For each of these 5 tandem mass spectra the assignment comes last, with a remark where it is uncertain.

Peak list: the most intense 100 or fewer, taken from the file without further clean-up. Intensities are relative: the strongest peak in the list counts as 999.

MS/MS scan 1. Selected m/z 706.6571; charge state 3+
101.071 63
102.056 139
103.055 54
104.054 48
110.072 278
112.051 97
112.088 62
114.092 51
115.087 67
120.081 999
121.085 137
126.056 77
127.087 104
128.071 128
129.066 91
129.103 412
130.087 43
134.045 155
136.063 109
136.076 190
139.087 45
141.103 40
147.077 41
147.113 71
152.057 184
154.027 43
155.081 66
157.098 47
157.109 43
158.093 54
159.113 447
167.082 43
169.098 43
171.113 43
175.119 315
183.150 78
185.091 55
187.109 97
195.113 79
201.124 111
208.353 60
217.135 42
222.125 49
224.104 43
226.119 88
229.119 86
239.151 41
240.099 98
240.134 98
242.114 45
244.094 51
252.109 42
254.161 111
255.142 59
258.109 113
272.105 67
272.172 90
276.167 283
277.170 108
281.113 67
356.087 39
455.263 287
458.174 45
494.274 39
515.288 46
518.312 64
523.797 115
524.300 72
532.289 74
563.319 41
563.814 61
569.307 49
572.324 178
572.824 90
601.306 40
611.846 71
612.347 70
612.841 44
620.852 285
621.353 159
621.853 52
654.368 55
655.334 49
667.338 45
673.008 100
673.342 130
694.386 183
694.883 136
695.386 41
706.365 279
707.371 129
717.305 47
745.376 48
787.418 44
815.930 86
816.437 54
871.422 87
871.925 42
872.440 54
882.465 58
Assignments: 104.054 -> M immonium | 110.072 -> H immonium | 112.088 -> R-NH3 immonium | 120.081 -> F immonium | 121.085 -> F immonium iso1 | 157.109 -> y1-H2O | 158.093 -> y1-NH3 | 175.119 -> y1 | 244.094 -> int GAD | 258.109 -> b3-H3PO4 | 356.087 -> b3 | 515.288 -> y9-NH3++ | 523.797 -> y9++ | 524.300 -> y9++ iso1 | 563.319 -> y10-H2O++ | 563.814 -> y10-NH3++ | 572.324 -> y10++ | 572.824 -> y10++ iso1 | 611.846 -> y11-H2O++ | 612.347 -> y11-H2O++ iso1 | 620.852 -> y11++ | 621.353 -> y11++ iso1 | 621.853 -> y11++ iso2 | 694.386 -> y12++ | 694.883 -> y12++ iso1 | 695.386 -> y12++ iso2 | 787.418 -> y14++ | 815.930 -> y15++ | 816.437 -> y15++ iso1 | 872.440 -> y16-H2O++
First choice: S[Phospho]STMGADFPPPPSPHSLRR as its M+1 isotope
Certainty: low, 45%
Other candidates: SS[Phospho]TMGADFPPPPSPHSLRR as its M+1 isotope - very low, 30%; SST[Phospho]MGADFPPPPSPHSLRR as its M+1 isotope - very low, 15%
Too few site-determining ions to place the modification firmly.

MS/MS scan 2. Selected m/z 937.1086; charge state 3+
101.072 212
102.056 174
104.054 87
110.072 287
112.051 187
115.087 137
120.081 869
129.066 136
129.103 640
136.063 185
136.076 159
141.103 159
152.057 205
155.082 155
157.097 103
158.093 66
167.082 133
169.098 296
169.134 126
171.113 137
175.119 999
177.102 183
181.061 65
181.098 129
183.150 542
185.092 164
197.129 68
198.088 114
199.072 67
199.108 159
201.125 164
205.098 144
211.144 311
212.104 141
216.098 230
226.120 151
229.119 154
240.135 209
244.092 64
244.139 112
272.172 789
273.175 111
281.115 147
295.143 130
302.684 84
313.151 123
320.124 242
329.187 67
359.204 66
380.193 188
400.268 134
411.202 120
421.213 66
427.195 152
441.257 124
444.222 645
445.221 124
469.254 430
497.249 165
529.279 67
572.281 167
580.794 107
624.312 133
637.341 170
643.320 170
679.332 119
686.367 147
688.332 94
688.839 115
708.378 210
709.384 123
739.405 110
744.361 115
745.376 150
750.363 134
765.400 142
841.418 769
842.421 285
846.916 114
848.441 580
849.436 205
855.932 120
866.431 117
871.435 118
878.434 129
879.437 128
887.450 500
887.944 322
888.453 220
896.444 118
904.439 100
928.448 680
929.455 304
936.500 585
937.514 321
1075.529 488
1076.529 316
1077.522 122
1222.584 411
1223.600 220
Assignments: 101.072 -> Q immonium | 120.081 -> F immonium | 129.066 -> int AG | 141.103 -> int PA-CO | 155.082 -> int GP | 157.097 -> int PS-CO | 158.093 -> y1-NH3 | 167.082 -> int PS-H2O | 169.098 -> int PA | 171.113 -> int PT-CO | 175.119 -> y1 | 181.098 -> int PT-H2O | 185.092 -> int PS | 198.088 -> int SQ-H2O | 199.108 -> int PT | 216.098 -> int SQ | 226.120 -> b5-H2O++ | 240.135 -> int APA | 244.139 -> b2 | 295.143 -> int FF | 313.151 -> y6-H2O++ | 421.213 -> y8++ | 427.195 -> y4-NH3 | 441.257 -> a5 | 444.222 -> y4 | 445.221 -> y4 iso1 | 469.254 -> b5 | 572.281 -> y5 | 580.794 -> b13-H3PO4++ | 624.312 -> b14-H3PO4++ | 637.341 -> b7 | 643.320 -> y6 | 688.332 -> b15-H3PO4++ | 688.839 -> b15-H3PO4++ iso1 | 708.378 -> b8 | 709.384 -> b8 iso1 | 744.361 -> y7 | 765.400 -> b9 | 841.418 -> y8 | 842.421 -> y8 iso1 | 848.441 -> b10-H3PO4 | 928.448 -> y9 | 929.455 -> y9 iso1 | 1075.529 -> y10 | 1076.529 -> y10 iso1 | 1222.584 -> y11
First choice: SRGPAPAAGT[Phospho]PSQSQLFFSPTAQPGDR as its M+1 isotope
Certainty: high, 90%
Other candidates: SRGPAPAAGTPS[Phospho]QSQLFFSPTAQPGDR as its M+1 isotope - very low, 5%
Too few site-determining ions to place the modification firmly.
Chemical formula: C118H183N36O42P
Monoisotopic mass: 2807.3028 Da
Backbone bonds with an ion: 14 of 26
Order not fixed by the main ion series: S1-R2, G3-A5, P6-A7, T10-L16, P24-D26

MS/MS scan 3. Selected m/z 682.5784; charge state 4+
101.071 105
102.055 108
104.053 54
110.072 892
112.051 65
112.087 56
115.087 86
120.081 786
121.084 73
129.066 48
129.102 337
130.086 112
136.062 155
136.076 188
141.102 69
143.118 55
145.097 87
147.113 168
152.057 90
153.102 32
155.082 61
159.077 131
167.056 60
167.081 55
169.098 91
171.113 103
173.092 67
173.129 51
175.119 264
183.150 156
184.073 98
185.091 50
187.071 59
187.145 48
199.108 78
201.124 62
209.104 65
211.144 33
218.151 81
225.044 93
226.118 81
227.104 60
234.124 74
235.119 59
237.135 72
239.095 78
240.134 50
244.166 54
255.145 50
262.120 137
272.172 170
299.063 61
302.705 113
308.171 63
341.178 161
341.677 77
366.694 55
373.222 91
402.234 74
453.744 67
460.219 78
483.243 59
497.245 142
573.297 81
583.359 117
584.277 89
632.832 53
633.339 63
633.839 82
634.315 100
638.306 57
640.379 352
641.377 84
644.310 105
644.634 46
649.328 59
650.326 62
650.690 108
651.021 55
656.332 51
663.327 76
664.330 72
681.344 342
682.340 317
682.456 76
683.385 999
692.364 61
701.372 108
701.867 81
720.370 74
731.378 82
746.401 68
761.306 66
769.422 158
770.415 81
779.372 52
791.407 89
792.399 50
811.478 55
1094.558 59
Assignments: 102.055 -> E immonium | 104.053 -> M immonium | 110.072 -> H immonium | 112.087 -> R-NH3 immonium | 120.081 -> F immonium | 121.084 -> F immonium iso1 | 129.102 -> y1-H2O | 130.086 -> y1-NH3 | 147.113 -> y1 | 201.124 -> y2-NH3 | 218.151 -> y2 | 308.171 -> int AVH | 460.219 -> b4 | 573.297 -> b5 | 663.327 -> b13-H3PO4++ | 720.370 -> b6 | 731.378 -> y7 | 791.407 -> b7
First choice: SRSELFAAS[Phospho]SAVHPTTATTPPTMSAK as its M+1 isotope
Certainty: very low, 35%
Other candidates: SRSELFAASS[Phospho]AVHPTTATTPPTMSAK as its M+1 isotope - very low, 25%; SRSELFAASSAVHPTTATT[Phospho]PPTMSAK as its M+1 isotope - very low, 5%; SRSELFAASSAVHPTT[Phospho]ATTPPTMSAK as its M+1 isotope - very low, 5%
Too few site-determining ions to place the modification firmly.

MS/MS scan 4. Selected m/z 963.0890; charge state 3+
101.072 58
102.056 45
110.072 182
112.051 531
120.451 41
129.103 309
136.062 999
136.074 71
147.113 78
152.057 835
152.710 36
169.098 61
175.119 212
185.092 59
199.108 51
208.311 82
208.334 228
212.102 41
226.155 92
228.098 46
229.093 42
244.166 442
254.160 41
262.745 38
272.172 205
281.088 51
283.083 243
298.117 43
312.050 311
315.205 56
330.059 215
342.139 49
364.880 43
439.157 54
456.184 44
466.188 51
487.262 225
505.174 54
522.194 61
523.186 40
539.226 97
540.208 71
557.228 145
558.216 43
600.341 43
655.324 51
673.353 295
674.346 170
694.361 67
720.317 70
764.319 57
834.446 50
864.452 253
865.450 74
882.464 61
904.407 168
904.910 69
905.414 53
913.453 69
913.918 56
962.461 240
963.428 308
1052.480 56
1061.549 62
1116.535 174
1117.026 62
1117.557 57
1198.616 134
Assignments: 110.072 -> H immonium | 129.103 -> y1-H2O | 136.074 -> Y immonium | 147.113 -> y1 | 226.155 -> y2-H2O | 228.098 -> b3-H3PO4 | 244.166 -> y2 | 315.205 -> y3 | 342.139 -> b4-H3PO4 | 456.184 -> b5-H3PO4 | 557.228 -> b6-H3PO4 | 673.353 -> y7 | 1061.549 -> y11 | 1116.535 -> y22++ | 1198.616 -> y12
First choice: S[Phospho]ASNNTPGNNYSSSNIHSSTLPSSSAPK as its M+1 isotope
Certainty: very low, 35%
Other candidates: SAS[Phospho]NNTPGNNYSSSNIHSSTLPSSSAPK as its M+1 isotope - very low, 25%; SASNNT[Phospho]PGNNYSSSNIHSSTLPSSSAPK as its M+1 isotope - very low, 20%
Too few site-determining ions to place the modification firmly.

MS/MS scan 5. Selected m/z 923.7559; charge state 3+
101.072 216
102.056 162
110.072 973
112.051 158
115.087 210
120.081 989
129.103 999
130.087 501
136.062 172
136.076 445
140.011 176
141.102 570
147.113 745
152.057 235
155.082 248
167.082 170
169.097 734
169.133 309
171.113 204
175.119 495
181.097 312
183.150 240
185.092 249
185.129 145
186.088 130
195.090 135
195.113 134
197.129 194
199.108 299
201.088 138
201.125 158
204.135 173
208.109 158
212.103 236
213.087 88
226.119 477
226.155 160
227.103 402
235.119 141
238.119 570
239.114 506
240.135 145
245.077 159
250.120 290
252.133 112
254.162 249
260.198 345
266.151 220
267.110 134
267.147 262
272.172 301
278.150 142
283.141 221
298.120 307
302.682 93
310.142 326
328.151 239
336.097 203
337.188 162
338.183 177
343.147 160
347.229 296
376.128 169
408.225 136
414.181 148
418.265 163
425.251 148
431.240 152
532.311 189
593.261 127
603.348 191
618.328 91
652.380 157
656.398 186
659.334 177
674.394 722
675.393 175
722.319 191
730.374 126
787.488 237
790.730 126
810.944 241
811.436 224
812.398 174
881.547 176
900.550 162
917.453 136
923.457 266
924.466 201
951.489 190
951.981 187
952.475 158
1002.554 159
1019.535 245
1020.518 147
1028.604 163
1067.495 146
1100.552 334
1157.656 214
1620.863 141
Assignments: 101.072 -> Q immonium | 102.056 -> E immonium | 110.072 -> H immonium | 129.103 -> y1-H2O | 130.087 -> y1-NH3 | 141.102 -> a2 | 147.113 -> y1 | 169.097 -> b2 | 201.125 -> y4-NH3++ | 238.119 -> b3-H3PO4 | 260.198 -> y2 | 336.097 -> b3 | 343.147 -> int PMN | 347.229 -> y3 | 418.265 -> y4 | 532.311 -> y5 | 603.348 -> y6 | 674.394 -> y7 | 675.393 -> y7 iso1 | 810.944 -> y15++ | 900.550 -> y9 | 1028.604 -> y10 | 1157.656 -> y11 | 1620.863 -> y15
First choice: APS[Phospho]PMNGEHM[Oxidation]PQTHEQLLAANASLK as its M+1 isotope
Certainty: low, 50%
Other candidates: APS[Phospho]PM[Oxidation]NGEHMPQTHEQLLAANASLK as its M+1 isotope - low, 40%; APS[Phospho]PM[Oxidation]N[Deamidated]GEHMPQTHEQLLAANASLK - very low, 5%

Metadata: The sample derives from Neurospora crassa. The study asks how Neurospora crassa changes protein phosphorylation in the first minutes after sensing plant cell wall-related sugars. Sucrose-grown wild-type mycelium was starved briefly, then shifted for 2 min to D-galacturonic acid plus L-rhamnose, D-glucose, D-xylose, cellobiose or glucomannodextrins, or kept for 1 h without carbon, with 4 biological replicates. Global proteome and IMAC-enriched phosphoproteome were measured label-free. The digestion used trypsin. These spectra were measured on Q Exactive.